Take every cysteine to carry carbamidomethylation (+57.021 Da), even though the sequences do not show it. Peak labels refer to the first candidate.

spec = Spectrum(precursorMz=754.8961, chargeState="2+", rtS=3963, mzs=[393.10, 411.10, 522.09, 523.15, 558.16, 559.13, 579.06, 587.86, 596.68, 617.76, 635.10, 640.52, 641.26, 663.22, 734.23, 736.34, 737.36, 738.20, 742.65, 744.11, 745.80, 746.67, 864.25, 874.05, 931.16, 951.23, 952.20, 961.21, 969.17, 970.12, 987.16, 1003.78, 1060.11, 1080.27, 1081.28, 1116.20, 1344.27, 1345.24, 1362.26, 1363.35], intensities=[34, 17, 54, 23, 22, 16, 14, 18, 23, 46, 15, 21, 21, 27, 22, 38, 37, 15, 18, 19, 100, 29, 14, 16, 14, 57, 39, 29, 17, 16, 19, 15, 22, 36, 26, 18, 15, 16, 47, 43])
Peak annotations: 393.10: y3; 411.10: b4-18; 522.09: y4; 523.15: y4 isotope; 558.16: b5; 635.10: y5; 640.52: y11(2+); 736.34: y6; 745.80: parent-18(2+); 864.25: y7; 874.05: b8; 951.23: y8; 952.20: y8 isotope; 969.17: b9-18; 987.16: b9; 1080.27: y9; 1081.28: y9 isotope; 1116.20: b10; 1344.27: b12-18; 1362.26: b12; 1363.35: b12 isotope
Leading candidate: DLSLESQTIEFVK
Confidence in the match: 99%
Lower-ranked matches: none found
Molecular formula: C67H109N15O24
Matched intensity: 62%
Measured neutral mass: 1507.778 Da
Residues whose order the peaks leave open: D1-L2, S3-L4, F11-V12

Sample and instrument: The protease here was trypsin. Note that fragmentation was by CID. Low-resolution MS/MS; allow 0.5 m/z on fragment masses.